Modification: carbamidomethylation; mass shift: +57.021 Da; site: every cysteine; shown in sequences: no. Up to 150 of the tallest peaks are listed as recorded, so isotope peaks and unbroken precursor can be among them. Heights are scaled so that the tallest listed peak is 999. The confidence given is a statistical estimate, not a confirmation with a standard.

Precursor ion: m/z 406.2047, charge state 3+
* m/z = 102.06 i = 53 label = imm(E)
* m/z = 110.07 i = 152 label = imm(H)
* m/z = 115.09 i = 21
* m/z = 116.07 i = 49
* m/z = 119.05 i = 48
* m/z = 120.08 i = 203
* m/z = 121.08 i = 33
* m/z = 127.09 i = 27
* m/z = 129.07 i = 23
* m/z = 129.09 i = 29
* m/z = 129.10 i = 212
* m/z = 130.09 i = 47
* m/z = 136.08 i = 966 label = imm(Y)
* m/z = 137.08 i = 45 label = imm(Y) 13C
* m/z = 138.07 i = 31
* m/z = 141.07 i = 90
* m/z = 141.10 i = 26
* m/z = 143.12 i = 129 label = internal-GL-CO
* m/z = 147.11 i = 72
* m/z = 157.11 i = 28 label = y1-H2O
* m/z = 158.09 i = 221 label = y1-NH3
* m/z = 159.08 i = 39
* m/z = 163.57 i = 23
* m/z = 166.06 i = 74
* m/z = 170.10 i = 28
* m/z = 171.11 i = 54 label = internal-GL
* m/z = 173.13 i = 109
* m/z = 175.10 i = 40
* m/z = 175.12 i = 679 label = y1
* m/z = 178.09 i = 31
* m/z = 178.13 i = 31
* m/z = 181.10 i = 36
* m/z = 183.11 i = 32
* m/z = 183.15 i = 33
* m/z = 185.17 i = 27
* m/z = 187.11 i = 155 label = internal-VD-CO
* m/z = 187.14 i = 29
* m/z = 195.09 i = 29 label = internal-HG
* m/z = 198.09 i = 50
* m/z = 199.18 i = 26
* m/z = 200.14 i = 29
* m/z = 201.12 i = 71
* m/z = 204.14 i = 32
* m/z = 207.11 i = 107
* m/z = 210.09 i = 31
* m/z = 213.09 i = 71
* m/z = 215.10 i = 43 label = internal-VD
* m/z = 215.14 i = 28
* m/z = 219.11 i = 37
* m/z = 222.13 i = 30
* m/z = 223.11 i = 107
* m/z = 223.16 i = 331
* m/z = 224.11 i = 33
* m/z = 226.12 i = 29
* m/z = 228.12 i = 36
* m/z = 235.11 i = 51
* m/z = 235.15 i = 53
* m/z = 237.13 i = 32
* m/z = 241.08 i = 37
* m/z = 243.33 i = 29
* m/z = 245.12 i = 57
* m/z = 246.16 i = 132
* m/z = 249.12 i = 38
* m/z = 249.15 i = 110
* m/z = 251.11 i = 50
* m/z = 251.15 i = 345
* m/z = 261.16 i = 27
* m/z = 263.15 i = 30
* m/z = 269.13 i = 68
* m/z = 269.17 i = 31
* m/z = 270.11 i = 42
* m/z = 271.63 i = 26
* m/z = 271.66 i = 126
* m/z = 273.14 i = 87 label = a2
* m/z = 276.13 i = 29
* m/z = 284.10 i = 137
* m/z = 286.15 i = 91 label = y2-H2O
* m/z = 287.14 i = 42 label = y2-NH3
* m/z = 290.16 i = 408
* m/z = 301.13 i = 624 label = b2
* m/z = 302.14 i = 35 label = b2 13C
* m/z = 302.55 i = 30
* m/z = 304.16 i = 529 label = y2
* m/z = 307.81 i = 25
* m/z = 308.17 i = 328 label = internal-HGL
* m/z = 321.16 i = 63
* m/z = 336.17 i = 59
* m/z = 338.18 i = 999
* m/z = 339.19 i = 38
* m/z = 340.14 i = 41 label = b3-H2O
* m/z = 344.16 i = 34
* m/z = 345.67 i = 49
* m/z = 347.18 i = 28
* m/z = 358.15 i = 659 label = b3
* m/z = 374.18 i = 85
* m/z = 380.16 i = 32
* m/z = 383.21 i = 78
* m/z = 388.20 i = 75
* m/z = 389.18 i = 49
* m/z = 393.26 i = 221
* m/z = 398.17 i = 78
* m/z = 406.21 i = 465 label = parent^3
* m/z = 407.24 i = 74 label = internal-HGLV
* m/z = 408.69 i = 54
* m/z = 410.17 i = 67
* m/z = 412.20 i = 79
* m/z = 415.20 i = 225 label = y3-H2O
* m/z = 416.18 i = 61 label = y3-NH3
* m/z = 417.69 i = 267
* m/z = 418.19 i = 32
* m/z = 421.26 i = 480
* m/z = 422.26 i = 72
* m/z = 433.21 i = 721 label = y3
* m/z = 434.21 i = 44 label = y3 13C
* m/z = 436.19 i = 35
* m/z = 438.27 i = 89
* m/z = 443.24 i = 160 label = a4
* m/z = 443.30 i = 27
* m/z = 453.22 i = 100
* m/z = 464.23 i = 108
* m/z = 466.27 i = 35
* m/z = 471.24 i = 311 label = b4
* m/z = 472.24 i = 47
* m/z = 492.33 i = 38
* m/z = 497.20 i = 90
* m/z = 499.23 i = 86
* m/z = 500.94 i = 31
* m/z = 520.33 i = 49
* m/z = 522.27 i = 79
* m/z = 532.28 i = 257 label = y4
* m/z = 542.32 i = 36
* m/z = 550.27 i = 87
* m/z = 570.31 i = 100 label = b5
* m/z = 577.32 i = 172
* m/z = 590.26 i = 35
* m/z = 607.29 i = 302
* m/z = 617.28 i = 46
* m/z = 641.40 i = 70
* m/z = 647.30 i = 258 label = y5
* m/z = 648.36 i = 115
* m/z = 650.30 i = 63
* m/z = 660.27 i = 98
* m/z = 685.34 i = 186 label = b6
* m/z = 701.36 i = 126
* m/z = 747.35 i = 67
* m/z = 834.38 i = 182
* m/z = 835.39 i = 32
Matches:
  YHGLVDVEER - 0.99
Molecular formula: C53H81N15O18
Monoisotopic mass: 1215.5884 Da
Intensity explained: 45%
Cleavages seen: 8 of 9
Observed mass: 1215.592 Da

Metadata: The sample was digested using trypsin. MS2 spectra: HCD, acquired on Orbitrap Fusion Lumos.